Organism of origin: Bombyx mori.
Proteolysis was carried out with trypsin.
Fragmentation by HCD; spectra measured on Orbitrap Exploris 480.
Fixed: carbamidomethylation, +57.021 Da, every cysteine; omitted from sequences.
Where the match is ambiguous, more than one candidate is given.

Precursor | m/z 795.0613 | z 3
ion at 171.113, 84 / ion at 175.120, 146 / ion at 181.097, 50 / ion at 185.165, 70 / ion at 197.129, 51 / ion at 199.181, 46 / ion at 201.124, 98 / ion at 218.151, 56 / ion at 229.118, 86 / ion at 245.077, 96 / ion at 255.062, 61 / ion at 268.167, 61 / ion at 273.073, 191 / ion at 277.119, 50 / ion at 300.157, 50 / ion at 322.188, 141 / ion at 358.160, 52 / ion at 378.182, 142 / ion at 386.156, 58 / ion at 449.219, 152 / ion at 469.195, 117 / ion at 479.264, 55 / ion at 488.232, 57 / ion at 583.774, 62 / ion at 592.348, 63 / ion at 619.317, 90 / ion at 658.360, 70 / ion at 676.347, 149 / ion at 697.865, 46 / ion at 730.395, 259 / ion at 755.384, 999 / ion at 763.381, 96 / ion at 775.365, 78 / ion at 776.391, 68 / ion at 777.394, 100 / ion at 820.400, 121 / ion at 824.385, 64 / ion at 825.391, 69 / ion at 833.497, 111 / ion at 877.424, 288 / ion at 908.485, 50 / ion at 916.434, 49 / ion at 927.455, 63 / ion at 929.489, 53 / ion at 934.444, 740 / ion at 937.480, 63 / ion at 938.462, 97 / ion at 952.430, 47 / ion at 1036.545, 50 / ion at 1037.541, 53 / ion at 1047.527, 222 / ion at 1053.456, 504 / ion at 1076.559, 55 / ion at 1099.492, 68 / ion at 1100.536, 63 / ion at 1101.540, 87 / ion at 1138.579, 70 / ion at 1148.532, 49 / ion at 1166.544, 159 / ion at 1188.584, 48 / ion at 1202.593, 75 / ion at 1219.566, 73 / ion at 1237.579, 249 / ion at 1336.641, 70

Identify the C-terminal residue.
Lysine (K)

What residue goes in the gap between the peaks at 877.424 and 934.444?
The interval measures 57.020 and matches glycine (G), residue mass 57.021.

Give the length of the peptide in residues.
Residue count: 25.

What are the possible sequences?
APVAGTYDYDLAVIGGGSGGLACAK, 99%

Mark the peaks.
171.113 [internal VA], 197.129 [internal PV], 201.124 [y2-NH3+], 218.151 [y2+], 229.118 [internal DL], 268.167 [b3+], 300.157 [internal DLA], 378.182 [y3+], 449.219 [y4+], 479.264 [b6-H2O+], 676.347 [y7+], 763.381 [y8+], 775.365 [b8+], 820.400 [y9+], 877.424 [y10+], 916.434 [y11-H2O+], 934.444 [y11+], 1047.527 [y12+], 1053.456 [b10+], 1148.532 [b11-H2O+], 1166.544 [b11+], 1219.566 [b12-H2O+], 1237.579 [b12+], 1336.641 [b13+]

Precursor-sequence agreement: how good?
The error is +4.0 ppm, given a calculated m/z of 795.0581.

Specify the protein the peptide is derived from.
thioredoxin-disulfide reductase (NADPH) (A0A8R2LXT5), residues 2 to 26.

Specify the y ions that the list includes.
y2, y3, y4, y7, y8, y9, y10, y11 and y12.

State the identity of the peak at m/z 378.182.
Identity of m/z 378.182: y3+ - the last 3 residues (CAK), charge 1+.